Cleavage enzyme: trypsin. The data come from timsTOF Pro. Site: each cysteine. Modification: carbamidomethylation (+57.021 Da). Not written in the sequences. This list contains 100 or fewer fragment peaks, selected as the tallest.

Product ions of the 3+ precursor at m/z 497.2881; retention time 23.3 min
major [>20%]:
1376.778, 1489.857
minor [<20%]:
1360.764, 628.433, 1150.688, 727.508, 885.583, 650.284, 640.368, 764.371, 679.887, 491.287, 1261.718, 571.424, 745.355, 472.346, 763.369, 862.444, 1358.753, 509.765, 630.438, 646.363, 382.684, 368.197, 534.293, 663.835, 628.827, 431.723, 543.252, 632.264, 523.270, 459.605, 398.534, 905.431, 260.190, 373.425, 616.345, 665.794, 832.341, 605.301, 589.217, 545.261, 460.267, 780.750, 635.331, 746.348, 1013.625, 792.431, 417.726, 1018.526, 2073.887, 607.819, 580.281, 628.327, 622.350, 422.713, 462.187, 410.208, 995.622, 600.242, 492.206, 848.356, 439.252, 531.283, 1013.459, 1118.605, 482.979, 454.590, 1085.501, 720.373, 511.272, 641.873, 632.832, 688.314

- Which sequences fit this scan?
  LPEHQGTVGVIVLK, secure

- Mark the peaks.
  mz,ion
472.346,y4
571.424,y5
628.433,y6
727.508,y7
885.583,y9
1013.625,y10
1150.688,y11
640.368,y12²⁺
1376.778,y13
605.301,b5
763.369,b7
862.444,b8
431.723,b8²⁺
1018.526,b10
509.765,b10²⁺
995.622,y10-H2O
1261.718,y12-H2O
1358.753,y13-H2O
679.887,y13-H2O²⁺
745.355,b7-H2O
746.348,b7-NH3
422.713,b8-H2O²⁺
491.287,parent-H2O³⁺
1489.857,parent
650.284,internal PEHQGT

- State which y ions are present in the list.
  y4, y5, y6, y7, y9, y10, y11, y12 and y13.

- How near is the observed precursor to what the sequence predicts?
  Since the calculated m/z is 497.2961, the error works out to -16.0 ppm.

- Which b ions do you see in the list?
  b5, b7, b8 and b10.

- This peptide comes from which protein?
  Transcription factor Iwr1 domain-containing protein (PDIGIT_LOCUS10177, A0A9W4XM66), residues 228 to 241.